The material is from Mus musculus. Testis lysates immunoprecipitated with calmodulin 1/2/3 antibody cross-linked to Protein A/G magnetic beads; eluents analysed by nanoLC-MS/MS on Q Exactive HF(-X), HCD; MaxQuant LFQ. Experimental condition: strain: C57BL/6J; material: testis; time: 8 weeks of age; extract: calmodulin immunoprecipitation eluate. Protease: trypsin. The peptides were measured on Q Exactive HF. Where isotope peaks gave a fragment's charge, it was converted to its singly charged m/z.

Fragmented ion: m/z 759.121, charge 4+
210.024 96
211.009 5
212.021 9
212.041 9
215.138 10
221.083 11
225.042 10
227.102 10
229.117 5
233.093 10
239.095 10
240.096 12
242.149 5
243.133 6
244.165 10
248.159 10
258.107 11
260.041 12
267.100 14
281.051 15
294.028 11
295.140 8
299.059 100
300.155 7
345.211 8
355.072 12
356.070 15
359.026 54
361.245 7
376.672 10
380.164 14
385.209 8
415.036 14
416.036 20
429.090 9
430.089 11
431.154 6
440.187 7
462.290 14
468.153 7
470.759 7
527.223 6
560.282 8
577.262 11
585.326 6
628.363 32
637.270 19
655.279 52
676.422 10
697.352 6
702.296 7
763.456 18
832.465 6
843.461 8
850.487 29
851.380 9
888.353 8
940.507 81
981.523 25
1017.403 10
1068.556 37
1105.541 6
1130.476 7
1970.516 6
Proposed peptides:
* SSHQSQPVPESTSAEGEELLPSQPSVTPK: 90%
Formula: C128H205N35O50
Intensity explained: 26%
Cleavages seen: 9 of 28
Protein: Acrosomal protein KIAA1210 (Kiaa1210, E9Q0C6)
Observed mass: 3032.455 Da
Stretches of unproven order: S1-Q4, V8-L20, S22-Q23, P24-V26, P28-K29
Assigned peaks:
- internal AEG-H2O, 240.096
- y2, 244.165
- internal AEG, 258.107
- y3, 345.211
- b7++, 376.672
- internal PSVT, 385.209
- b4, 440.187
- y9++, 470.759
- b5, 527.223
- y6, 628.363
- b6-H2O, 637.270
- b6, 655.279
- y8, 843.461
- y9, 940.507